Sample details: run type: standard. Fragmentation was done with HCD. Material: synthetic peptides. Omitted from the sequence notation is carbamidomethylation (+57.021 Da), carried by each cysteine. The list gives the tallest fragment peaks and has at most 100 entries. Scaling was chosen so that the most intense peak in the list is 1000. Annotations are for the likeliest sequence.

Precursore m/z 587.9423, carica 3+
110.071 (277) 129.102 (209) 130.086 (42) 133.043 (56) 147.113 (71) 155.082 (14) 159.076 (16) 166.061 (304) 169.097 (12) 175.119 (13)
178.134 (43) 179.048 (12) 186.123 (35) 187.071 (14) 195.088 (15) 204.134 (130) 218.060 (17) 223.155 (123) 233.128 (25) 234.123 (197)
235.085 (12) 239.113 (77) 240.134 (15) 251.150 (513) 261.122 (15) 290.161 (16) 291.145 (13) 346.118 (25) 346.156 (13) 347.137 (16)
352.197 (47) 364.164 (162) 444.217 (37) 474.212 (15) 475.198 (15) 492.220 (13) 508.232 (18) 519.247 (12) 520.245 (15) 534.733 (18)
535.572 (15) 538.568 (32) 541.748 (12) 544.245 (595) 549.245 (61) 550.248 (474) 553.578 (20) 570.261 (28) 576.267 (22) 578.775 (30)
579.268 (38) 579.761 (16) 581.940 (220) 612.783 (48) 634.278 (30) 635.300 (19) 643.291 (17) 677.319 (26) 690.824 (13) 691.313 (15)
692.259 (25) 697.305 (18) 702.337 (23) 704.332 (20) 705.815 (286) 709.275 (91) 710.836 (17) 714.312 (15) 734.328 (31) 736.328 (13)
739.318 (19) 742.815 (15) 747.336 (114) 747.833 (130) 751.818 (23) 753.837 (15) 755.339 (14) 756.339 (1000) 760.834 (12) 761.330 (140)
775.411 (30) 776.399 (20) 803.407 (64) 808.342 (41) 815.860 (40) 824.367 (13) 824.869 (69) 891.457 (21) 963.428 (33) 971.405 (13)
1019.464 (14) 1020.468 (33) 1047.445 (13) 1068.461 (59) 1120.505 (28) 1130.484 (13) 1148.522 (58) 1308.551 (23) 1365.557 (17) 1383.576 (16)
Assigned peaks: 756.339 (y13^2); 251.150 (b2); 550.248 (y14^3); 705.815 (y12^2); 110.071 (Imm-H); 581.940 (precursor-H2O^3); 129.102 (y1-H2O); 364.164 (y3); 747.833 (y13-H2O^2 isotope); 204.134 (y2); 223.155 (a2); 747.336 (y13-H2O^2); 709.275 (y6); 239.113 (internal HT); 147.113 (y1); 824.869 (y14^2); 549.245 (y5); 1068.461 (y9); 133.043 (Imm-C(cam)); 612.783 (y10^2); 352.197 (b3); 130.086 (y1-NH3); 808.342 (y7); 815.860 (y14-H2O^2); 444.217 (internal TGER); 186.123 (y2-H2O); 346.118 (internal CGQ); 233.128 (internal PY-CO); 697.305 (y12-NH3^2); 534.733 (y9^2); 218.060 (internal CG); 347.137 (y3-NH3); 159.076 (internal TG); 475.198 (y4-NH3); 261.122 (internal PY); 691.313 (b12-NH3^2); 520.245 (b5-H2O); 474.212 (y4-H2O); 187.071 (internal GE); 346.156 (y3-H2O); 690.824 (b12-H2O^2); 492.220 (y4); 971.405 (y8)
Sequences that fit:
1. IHTGERPYVCGQCGK: almost certain
Monoisotopic mass: 1760.8087 Da
Precursor error: -2.0 ppm
Explained intensity: 66%
Bonds covered: 13 of 14